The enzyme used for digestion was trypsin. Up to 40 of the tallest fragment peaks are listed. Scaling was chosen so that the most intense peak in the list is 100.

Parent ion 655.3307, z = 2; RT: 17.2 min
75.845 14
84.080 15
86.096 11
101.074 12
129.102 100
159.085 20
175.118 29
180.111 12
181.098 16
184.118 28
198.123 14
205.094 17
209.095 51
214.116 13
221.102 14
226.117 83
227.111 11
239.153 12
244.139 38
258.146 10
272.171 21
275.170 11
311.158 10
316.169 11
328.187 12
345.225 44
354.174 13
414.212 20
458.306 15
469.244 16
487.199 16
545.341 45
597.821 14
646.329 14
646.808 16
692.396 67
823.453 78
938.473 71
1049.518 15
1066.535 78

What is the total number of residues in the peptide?
11 amino acid residues.

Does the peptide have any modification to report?
No, none.

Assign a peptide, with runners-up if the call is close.
DKQDMFSLGIR (near certain)

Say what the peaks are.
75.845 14 none
84.080 15 immonium K-NH3
86.096 11 immonium L/I
101.074 12 immonium Q
129.102 100 none
159.085 20 none
175.118 29 y1
180.111 12 none
181.098 16 none
184.118 28 none
198.123 14 none
205.094 17 none
209.095 51 none
214.116 13 none
221.102 14 none
226.117 83 b2-H2O
227.111 11 none
239.153 12 none
244.139 38 none
258.146 10 SLG internal
272.171 21 none
275.170 11 none
311.158 10 none
316.169 11 none
328.187 12 none
345.225 44 y3
354.174 13 b3-H2O
414.212 20 none
458.306 15 y4
469.244 16 none
487.199 16 none
545.341 45 y5
597.821 14 y10 2+
646.329 14 precursor-H2O 2+
646.808 16 precursor-NH3 2+
692.396 67 y6
823.453 78 y7
938.473 71 y8
1049.518 15 y9-NH3
1066.535 78 y9

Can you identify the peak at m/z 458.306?
m/z 458.306 = y4; the last 4 residues (LGIR), charge 1+.

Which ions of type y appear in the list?
y1, y3, y4, y5, y6, y7, y8, y9 and y10.

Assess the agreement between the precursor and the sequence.
Error in ppm: -2.1 (calculated m/z 655.3321).

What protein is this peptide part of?
Multiple inositol polyphosphate phosphatase 1 (LOC724619, A0A7M7MSW0), residues 167 to 177.